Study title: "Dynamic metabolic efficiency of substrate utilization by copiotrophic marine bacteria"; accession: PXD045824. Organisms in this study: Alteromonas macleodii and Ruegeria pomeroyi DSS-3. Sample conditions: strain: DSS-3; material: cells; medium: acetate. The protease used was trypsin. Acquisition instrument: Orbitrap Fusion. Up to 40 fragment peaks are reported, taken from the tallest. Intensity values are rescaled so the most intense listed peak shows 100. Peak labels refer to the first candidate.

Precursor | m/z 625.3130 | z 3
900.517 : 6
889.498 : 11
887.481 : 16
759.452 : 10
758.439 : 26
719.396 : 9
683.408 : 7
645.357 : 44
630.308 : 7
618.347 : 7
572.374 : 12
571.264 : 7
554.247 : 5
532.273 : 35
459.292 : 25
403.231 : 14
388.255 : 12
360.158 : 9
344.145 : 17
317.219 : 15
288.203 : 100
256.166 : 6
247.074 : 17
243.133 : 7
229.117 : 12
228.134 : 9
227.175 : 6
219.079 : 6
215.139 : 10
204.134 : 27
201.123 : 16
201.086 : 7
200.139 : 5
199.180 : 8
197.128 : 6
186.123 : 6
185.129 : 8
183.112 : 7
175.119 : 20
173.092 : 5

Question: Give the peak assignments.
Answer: y1 +R 175.119, y2 +I 288.203, y3 +D 403.231, y4 +E 532.273, y5 +I 645.357, y6 +L 758.439, y7 +E 887.481, b2 +LD 229.117, b3 +D 344.145, b5-NH3 554.247, a2 201.123, internal-LI-CO 199.180, internal-IN-CO 200.139, internal-EL-CO 215.139, internal-LI 227.175, internal-IN 228.134, internal-EL 243.133

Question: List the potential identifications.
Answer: LDDINLDGMELIEDIR
Confidence: 0.99
Alternative assignments: none close
Likely co-fragmented peptide: TTQDIAILMGLTAATVEK/3 at m/z 626.01, with y6 618.347, b6 630.308, y7 719.396, y9 889.498